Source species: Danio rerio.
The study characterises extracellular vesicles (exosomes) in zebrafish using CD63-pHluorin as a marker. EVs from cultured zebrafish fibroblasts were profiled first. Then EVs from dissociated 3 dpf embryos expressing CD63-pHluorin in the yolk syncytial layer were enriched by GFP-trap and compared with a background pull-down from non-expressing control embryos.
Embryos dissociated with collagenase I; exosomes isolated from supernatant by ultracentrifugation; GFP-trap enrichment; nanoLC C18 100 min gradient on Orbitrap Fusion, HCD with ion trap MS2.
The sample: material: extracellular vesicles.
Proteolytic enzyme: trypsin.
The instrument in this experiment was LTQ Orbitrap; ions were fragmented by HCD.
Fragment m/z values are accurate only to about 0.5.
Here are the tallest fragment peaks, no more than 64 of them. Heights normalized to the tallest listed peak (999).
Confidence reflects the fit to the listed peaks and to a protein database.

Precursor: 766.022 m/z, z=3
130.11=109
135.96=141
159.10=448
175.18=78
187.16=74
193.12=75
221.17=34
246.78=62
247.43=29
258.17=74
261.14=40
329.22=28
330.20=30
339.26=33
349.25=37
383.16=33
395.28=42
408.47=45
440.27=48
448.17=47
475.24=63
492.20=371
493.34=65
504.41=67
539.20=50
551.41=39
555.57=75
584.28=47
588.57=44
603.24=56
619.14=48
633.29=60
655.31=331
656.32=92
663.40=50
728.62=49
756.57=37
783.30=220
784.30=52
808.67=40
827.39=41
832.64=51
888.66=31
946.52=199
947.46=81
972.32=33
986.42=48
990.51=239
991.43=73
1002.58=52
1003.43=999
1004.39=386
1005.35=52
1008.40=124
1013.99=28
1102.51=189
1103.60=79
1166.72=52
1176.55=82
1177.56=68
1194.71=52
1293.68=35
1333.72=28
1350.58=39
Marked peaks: y1 (175.18), y3 (395.28), y4 (492.20), y4^2 (246.78), y5 (655.31), y6 (783.30), y7 (946.52), y8 (1003.43), y9 (1102.51), b6 (603.24), b10 (1008.40), b12 (1293.68), b13 (1350.58), y4-NH3 (475.24), y8-NH3 (986.42), b4-H2O (339.26), b10-H2O (990.51), b11-H2O (1176.55), a4 (329.22), immonium Y (135.96), immonium W (159.10), y4 13C (493.34), y5 13C (656.32), y6 13C (784.30), y7 13C (947.46), b10-H2O 13C (991.43), y8 13C (1004.39), y9 13C (1103.60), b11-H2O 13C (1177.56)
Candidate: VGSIM[Oxidation]VSC[Carbamidomethyl]GTWVGYQYPGYR
Confidence in the match: secure, 99%
Calculated monoisotopic mass: 2295.0453 Da | Source protein: Crystallin, beta B1,-like 2 (crybb1l2, A7E2K5) | Position in protein: 156-175 | Taxon: Danio rerio | Neutral mass: 2295.044 Da | Order taken from the database: V1-V6, S7-T10, G18-Y19